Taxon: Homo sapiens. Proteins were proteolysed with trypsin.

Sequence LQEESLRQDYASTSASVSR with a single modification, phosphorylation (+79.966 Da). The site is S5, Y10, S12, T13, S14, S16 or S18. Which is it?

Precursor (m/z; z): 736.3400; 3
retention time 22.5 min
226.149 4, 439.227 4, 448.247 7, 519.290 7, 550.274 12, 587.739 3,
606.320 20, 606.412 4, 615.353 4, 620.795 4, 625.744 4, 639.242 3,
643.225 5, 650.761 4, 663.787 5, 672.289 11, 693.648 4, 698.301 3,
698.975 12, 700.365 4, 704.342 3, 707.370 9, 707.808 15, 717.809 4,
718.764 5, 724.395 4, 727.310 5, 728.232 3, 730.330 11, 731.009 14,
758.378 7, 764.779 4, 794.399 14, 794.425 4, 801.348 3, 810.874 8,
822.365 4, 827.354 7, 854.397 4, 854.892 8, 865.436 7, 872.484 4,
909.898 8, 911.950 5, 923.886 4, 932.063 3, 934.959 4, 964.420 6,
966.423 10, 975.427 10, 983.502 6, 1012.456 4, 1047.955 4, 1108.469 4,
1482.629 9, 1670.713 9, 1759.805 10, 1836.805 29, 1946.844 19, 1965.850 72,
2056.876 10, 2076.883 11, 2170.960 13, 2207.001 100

The modification lies on Y10, hence LQEESLRQDY(ph)ASTSASVSR. Judged by y8 at 794.399 and y9 at 865.436, the fit is to Y10 and not to S12. A fit to y7 at 707.370, y8 at 794.399 and y9 at 865.436 is obtained with Y10 and not with T13. For y6 at 606.320, y7 at 707.370 and y8 at 794.399, Y10 gives a match and placement on S14 gives none.

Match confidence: 99%
Assigned peaks: 448.247: y4; 519.290: y5 +A; 606.320: y6 +S; 707.370: y7 +T; 794.399: y8 +S; 865.436: y9 +A; 1108.469: y10 +Y(ph); 810.874: y14(2+); 854.397: y15(2+) +S; 1836.805: y16 +E; 1965.850: y17 +E; 550.274: b9(2+); 801.348: b13(2+); 923.886: b16(2+) +SAS; 909.898: y16-H2O(2+); 2076.883: y18-NH3; 698.301: b11-H2O(2+); 1482.629: b12-H2O; 1670.713: b14-H2O; 964.420: b17-H2O(2+); 730.330: precursor-H2O(3+); 2207.001: precursor; 643.225: internal RQDY(ph); 854.892: y15(2+) iso1